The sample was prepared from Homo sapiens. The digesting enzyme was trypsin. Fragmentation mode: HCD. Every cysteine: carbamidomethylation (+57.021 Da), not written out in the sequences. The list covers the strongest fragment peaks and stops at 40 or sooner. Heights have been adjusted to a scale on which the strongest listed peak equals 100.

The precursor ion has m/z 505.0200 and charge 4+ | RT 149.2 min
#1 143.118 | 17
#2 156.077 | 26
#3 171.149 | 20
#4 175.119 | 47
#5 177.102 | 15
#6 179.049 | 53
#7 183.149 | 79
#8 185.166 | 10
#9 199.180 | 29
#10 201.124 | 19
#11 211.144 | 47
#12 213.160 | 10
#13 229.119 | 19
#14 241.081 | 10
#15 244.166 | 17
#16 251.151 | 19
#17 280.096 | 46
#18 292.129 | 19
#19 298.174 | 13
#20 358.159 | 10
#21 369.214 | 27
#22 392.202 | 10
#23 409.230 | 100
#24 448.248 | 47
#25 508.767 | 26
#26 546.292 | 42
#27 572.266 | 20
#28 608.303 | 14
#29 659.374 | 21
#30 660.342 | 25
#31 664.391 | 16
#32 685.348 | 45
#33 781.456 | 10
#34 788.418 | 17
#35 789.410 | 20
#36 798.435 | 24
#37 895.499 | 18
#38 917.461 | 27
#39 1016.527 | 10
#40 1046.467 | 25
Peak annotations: y(1) +R 175.119, y(3) +PH 409.230, y(4) +H 546.292, y(5) +L 659.374, y(6) +E 788.418, y(7) +E 917.461, y(8) +V 1016.527, y(8)(2+) 508.767, b(7) 660.342, y(3)-NH3 392.202, PIS internal 298.174, VEE internal 358.159, APIS internal 369.214
Candidates, best first:
1. GAPISAYQIVVEELHPHR as its M+1 isotope, 0.60
2. GAPISAYQ[+0.9840]IVVEELHPHR, 0.25
Either deamidation, or the instrument picked a heavier isotope.
Protein: Receptor-type tyrosine-protein phosphatase kappa (PTPRK, Q15262)
Taxon: Homo sapiens
Observed mass: 2016.051 Da (M+1 peak)